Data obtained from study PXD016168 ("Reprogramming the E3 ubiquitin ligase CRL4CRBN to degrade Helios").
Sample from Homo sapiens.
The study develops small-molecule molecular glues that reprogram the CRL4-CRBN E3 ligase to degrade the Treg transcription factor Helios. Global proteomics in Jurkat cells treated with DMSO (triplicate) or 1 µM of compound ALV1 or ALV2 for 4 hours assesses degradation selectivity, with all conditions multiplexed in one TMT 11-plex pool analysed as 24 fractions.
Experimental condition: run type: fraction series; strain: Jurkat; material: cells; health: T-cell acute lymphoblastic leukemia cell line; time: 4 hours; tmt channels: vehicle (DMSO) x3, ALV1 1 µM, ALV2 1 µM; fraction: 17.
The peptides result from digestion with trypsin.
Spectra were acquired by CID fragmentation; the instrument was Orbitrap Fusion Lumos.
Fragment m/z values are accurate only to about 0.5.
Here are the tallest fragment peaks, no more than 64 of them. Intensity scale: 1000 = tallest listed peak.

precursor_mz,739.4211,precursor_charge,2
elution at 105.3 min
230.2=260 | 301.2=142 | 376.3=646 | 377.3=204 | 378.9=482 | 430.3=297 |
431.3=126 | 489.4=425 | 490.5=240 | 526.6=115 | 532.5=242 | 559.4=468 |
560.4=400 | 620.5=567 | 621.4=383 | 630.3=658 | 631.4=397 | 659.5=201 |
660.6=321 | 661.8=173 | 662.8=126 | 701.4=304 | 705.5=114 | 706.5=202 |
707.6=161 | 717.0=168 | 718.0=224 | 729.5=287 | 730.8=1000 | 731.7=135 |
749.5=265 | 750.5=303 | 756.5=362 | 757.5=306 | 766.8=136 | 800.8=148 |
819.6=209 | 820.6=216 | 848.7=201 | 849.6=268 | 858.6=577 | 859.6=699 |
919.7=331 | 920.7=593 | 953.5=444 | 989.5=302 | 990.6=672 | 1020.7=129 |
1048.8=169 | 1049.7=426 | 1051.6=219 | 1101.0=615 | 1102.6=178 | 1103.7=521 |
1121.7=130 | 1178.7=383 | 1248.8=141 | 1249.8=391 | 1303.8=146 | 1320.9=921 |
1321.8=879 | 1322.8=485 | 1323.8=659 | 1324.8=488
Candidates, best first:
* (tmt)-AEEAVEMLK(tmt) | 0.99
Modifications: a TMT 6/10/11-plex tag on the N-terminus and a TMT 6/10/11-plex tag on K9
Formula: C59[13C]8H114N12[15N]2O20S
Error: +0.9 ppm
Explained intensity: 30%
Cleavages seen: 8 of 8
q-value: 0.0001
Protein: tRNA-specific adenosine deaminase 2 (ADAT2, Q7Z6V5)
Order not fixed by the main ion series: none
Assigned peaks:
| m/z | ion |
|---|---|
| 301.2 | b_1 |
| 376.3 | y_1 |
| 377.3 | y_1+i |
| 430.3 | b_2 |
| 489.4 | y_2 |
| 559.4 | b_3 |
| 620.5 | y_3 |
| 630.3 | b_4 |
| 729.5 | b_5 |
| 730.8 | precursor-H2O^2 |
| 749.5 | y_4 |
| 848.7 | y_5 |
| 858.6 | b_6 |
| 919.7 | y_6 |
| 989.5 | b_7 |
| 1048.8 | y_7 |
| 1102.6 | b_8 |